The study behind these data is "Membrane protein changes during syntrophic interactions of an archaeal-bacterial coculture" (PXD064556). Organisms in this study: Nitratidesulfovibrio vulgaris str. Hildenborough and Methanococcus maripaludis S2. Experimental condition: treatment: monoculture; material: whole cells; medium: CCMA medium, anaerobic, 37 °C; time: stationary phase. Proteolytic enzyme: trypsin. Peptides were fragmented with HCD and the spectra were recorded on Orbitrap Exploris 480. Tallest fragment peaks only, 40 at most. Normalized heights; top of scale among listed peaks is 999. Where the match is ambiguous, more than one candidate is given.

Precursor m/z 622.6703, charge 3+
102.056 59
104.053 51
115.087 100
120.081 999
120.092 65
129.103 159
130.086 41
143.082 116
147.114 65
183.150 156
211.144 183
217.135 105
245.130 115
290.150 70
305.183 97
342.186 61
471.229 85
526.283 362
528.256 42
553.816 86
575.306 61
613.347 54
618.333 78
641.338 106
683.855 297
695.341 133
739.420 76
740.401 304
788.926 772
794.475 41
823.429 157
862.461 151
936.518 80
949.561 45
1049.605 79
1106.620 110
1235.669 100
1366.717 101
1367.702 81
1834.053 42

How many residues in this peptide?
Its length is 17 residues.

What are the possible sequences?
1. AAFPLMEGLIKNFESAK, 0.99

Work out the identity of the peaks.
147.11 y1+
305.18 y3+
695.34 y6+
823.43 y7+
936.52 y8+
1049.61 y9+
1106.62 y10+
553.82 y10++
1235.67 y11+
618.33 y11++
1366.72 y12+
683.86 y12++
740.40 y13++
788.93 y14++
526.28 y14+++
862.46 y15++
575.31 y15+++
143.08 b2+
290.15 b3+
129.10 y1-H2O+
130.09 y1-NH3+
115.09 a2+
183.15 internal PL-CO
211.14 internal PL
217.14 internal FP-CO
245.13 internal FP
342.19 internal PLM
471.23 internal PLME
641.34 internal PLMEGL
102.06 imm E
104.05 imm M
120.08 imm F